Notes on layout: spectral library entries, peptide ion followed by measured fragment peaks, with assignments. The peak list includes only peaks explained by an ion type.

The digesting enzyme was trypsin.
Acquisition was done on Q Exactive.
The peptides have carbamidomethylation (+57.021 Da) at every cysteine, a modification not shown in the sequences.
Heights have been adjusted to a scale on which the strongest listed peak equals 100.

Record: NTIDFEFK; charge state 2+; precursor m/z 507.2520
120.0810   100 imm F, 294.1813   84 y(2), 129.1024   65 y(1)-H2O, 147.1129   55 y(1), 188.1031   47 a(2), 130.0864   33 y(1)-NH3,
198.0874   28 b(2)-H2O, 685.3192   28 y(5), 392.1454   27 int DFE, 405.2137   24 y(3)-H2O, 570.2924   23 y(4), 216.0980   22 b(2),
423.2231   13 y(3), 276.1713   12 y(2)-H2O, 798.4028   8 y(6), 376.1863   7 int IDF, 199.0712   6 b(2)-NH3, 102.0554   5 imm E
Estimated probability: 0.99